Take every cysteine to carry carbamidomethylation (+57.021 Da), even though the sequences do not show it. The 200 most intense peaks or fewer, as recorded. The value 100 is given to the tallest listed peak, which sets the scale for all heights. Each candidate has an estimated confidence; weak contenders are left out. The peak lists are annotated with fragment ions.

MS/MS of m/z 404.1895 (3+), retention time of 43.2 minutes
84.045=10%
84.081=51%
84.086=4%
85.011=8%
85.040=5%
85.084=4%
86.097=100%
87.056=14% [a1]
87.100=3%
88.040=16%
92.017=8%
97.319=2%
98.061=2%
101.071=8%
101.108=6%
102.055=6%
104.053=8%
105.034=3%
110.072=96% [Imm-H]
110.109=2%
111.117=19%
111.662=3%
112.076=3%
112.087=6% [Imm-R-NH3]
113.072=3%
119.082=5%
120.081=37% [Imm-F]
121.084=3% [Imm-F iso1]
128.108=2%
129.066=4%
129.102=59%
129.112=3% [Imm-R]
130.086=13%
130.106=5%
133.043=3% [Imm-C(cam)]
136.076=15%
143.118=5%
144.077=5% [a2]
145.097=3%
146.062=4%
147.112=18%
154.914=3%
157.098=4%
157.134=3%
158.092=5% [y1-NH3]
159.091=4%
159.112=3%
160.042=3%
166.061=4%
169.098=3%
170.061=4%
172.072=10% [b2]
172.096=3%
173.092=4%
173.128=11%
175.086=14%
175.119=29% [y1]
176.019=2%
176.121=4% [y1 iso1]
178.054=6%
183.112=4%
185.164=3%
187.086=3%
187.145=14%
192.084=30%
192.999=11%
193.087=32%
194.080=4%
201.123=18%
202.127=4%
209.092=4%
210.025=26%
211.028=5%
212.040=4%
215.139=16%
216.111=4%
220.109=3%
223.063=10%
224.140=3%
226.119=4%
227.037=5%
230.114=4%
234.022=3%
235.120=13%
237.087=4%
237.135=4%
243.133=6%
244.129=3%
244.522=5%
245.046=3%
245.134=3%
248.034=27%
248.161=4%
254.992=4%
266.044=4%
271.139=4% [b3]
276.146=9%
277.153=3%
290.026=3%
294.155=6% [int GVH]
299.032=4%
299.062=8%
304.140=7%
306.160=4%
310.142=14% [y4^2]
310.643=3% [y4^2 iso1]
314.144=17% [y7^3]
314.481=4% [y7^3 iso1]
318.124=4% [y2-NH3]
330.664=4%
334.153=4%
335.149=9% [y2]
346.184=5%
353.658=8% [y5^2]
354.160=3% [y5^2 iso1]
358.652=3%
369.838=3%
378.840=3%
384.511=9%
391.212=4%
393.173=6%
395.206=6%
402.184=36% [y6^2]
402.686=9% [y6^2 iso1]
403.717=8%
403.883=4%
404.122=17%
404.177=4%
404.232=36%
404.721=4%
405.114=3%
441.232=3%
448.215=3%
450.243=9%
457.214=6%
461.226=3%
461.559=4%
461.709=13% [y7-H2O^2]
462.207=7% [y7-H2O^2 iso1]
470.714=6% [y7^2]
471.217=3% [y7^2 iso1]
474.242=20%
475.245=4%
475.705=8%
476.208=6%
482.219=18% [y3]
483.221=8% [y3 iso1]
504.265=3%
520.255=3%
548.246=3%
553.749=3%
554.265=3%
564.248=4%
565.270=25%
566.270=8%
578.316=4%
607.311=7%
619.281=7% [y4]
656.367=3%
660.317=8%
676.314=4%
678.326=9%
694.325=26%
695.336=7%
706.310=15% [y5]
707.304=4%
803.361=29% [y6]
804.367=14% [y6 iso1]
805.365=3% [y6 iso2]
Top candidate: NGVHPSHFCR - secure, 99%
Modifications: only the fixed ones | Theoretical neutral mass: 1209.5462 Da | Share of listed intensity explained: 29% | Source protein: Small ribosomal subunit protein eS19A (RpS19a, P39018) | Location: 85-94 | Species: Drosophila melanogaster | Neutral mass: 1209.547 Da

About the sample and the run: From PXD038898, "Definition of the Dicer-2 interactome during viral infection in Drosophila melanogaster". Sample from Drosophila melanogaster. Experimental condition: material: whole adult flies; extract: anti-GFP immunoprecipitate. The digesting enzyme was trypsin. The peptides were measured on Q Exactive.